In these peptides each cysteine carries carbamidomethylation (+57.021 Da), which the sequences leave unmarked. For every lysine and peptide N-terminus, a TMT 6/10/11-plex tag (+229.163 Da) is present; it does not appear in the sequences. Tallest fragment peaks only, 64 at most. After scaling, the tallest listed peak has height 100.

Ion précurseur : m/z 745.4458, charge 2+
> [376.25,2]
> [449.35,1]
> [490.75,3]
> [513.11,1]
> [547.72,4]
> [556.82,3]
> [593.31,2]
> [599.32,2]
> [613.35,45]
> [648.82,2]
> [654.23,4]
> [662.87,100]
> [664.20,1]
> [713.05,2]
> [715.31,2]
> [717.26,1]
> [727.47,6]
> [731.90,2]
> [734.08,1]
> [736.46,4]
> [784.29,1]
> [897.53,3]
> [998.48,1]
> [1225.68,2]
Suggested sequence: LAVAEALTNLVF (highly likely, 90%)
Modified residues: only the fixed ones | Chemical formula: C67[13C]4H117N14[15N]O19 | Calculated mass: 1488.8755 Da | Intensity explained: 7% | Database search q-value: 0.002 | Source protein: Phosphoribosylformylglycinamidine synthase (PFAS, O15067) | Measured neutral mass: 1488.877 Da | Residues the ladder does not order: L1-A6, N9-L10, V11-F12
Assigned peaks:
593.31,y5
736.46,parent-18^2+
784.29,b6
897.53,b7
998.48,b8
1225.68,b10

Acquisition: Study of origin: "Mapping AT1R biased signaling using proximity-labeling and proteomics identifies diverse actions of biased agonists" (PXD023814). Taxon: Homo sapiens. Experimental condition: material: cells (streptavidin-enriched proximity-labeled proteins); genotype: doxycycline-inducible AT1R-APEX overexpression; extract: biotin-streptavidin enrichment; method: TMT multiplexed labeling, Orbitrap. Digestion was done with trypsin. For these spectra the fragmentation method was CID. Fragments were measured at unit resolution, so match them within 0.5 m/z.